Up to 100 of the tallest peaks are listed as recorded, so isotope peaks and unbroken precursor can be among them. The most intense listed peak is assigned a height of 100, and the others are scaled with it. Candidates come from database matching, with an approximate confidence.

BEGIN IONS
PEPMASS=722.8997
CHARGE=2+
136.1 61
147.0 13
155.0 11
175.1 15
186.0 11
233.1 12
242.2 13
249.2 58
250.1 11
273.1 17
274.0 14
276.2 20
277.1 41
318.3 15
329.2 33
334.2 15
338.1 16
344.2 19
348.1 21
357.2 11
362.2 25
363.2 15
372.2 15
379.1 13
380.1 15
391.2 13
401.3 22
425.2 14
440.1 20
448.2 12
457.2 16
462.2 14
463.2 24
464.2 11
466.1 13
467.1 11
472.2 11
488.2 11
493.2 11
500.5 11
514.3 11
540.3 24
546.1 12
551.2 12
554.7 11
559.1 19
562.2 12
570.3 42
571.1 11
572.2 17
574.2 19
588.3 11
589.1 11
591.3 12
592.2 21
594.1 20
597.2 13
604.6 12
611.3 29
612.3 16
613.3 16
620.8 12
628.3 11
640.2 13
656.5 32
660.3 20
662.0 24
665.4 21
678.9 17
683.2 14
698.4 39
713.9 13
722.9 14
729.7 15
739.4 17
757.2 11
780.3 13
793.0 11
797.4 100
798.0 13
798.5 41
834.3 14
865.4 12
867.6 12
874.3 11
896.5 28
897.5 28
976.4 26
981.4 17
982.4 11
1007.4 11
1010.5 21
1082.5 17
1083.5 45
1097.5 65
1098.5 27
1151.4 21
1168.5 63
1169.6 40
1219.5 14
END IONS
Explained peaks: 175.1 y_1 | 329.2 y_3 | 457.2 y_4 | 570.3 y_5 | 698.4 y_6 | 797.4 y_7 | 896.5 y_8 | 1010.5 y_9 | 1097.5 y_10 | 1168.5 y_11 | 277.1 b_2 | 348.1 b_3 | 249.2 a_2 | 713.9 parent-H2O 2+ | 571.1 y_5 M+1 | 1098.5 y_10 M+1 | 1169.6 y_11 M+1
Likeliest peptide: YLASNVVQIQGPR (confidence 99%)
Formula: C64H105N19O19
Calculated monoisotopic mass: 1443.7834 Da
Precursor error: +1.0 ppm
Intensity explained: 31%
Measured neutral mass: 1443.785 Da
Cleavage: one end was not made by the enzyme
Order taken from the database: Y1-L2, G11-P12

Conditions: Origin (species): Trichodesmium erythraeum IMS101. Experimental condition: strain: IMS101. The digest was prepared with trypsin. Mass spectrometer: Orbitrap Fusion. Low-resolution MS/MS; allow 0.5 m/z on fragment masses.